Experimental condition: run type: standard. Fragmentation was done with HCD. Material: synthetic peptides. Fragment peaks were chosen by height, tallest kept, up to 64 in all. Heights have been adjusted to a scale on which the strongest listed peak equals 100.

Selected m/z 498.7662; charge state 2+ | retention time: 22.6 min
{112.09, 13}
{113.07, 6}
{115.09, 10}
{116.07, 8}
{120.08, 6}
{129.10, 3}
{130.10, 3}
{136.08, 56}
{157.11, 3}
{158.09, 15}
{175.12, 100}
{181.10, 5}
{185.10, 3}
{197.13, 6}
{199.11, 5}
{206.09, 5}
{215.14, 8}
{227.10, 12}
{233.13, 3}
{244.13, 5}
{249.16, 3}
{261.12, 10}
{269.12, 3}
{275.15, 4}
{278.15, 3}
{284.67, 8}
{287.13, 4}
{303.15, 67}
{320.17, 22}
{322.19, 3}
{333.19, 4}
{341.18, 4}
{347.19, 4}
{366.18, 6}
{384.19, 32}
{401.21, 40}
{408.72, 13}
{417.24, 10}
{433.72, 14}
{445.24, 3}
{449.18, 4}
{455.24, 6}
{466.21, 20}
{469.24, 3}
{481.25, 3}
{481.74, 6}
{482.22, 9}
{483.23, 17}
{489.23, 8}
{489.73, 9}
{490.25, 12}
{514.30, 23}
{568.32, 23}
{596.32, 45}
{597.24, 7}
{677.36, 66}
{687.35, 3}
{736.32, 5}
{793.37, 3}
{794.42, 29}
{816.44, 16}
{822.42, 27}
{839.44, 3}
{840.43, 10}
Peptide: YRYLPER
Posterior probability: 99%
Theoretical neutral mass: 995.5189 Da | Precursor mass error: -1.0 ppm | Measured neutral mass: 995.518 Da
Peak annotations:
ion	m/z
Imm-R-NH3	112.09
Imm-Y	136.08
y1-H2O	157.11
y1-NH3	158.09
y1	175.12
internal PE-CO	199.11
internal PE	227.10
y2-NH3	287.13
b2-NH3	303.15
b2	320.17
b5^2	347.19
y3-NH3	384.19
y3	401.21
y6-NH3^2	408.72
y6^2	417.24
a3	455.24
b3-NH3	466.21
b3	483.23
p-NH3^2	490.25
y4	514.30
a4	568.32
b4	596.32
y5	677.36
a6	794.42
y6-NH3	816.44
b6	822.42